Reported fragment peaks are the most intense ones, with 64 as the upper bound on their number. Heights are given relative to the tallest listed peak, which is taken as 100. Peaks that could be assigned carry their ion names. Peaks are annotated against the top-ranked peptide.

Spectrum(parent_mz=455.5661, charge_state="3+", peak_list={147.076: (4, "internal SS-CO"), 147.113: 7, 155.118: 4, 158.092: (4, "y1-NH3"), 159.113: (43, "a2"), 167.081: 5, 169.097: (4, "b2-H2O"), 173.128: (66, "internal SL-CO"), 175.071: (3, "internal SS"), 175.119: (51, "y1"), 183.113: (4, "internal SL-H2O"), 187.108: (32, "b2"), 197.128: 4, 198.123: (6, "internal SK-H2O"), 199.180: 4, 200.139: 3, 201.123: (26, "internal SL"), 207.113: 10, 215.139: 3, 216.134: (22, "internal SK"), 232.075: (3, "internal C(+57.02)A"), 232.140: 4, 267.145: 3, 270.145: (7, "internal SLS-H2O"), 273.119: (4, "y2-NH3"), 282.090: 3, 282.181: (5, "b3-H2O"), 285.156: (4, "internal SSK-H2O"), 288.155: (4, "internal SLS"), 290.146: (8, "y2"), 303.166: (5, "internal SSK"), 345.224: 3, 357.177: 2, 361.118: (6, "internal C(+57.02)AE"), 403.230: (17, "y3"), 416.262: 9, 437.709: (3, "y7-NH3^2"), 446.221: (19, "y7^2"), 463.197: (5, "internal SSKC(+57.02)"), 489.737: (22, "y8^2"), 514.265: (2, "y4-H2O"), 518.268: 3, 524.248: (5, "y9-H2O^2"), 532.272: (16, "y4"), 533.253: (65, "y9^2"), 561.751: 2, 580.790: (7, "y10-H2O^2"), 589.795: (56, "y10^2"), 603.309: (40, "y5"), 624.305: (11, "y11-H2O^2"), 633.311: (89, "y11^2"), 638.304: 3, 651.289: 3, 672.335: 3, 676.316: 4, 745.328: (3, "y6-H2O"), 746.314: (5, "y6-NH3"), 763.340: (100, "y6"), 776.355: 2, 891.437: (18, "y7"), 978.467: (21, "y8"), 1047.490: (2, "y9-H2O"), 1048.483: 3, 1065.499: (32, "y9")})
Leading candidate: VSLSSKC(+57.02)AEIDR
Probability correct: 0.99
Not ruled out: n/a
Intensity explained: 91%; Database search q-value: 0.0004; From protein: DNA repair protein RAD50 (RAD50, Q92878); Observed mass: 1363.676 Da

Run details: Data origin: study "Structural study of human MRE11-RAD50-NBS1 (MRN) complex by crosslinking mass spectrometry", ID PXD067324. organism=Homo sapiens. Crosslinking mass spectrometry of purified recombinant human MRE11-RAD50-NBS1 (MRN) complex bound to DNA in the presence of ATM, to support cryo-EM structural models of DNA end sensing. One crosslinked gel sample was injected twice with two stepped collision energy settings. Sample details: material: purified recombinant MRN complex with ATM and DNA; strain: Expi293F (expression host); treatment: BS3 crosslinking with 80 bp dsDNA, ATP and ATM; extract: in-gel trypsin digest. Proteolysis was carried out with trypsin. Recorded on Orbitrap Exploris 480. These are deconvoluted peaks, so an ion of higher charge, the precursor included, can appear at its 1+ m/z.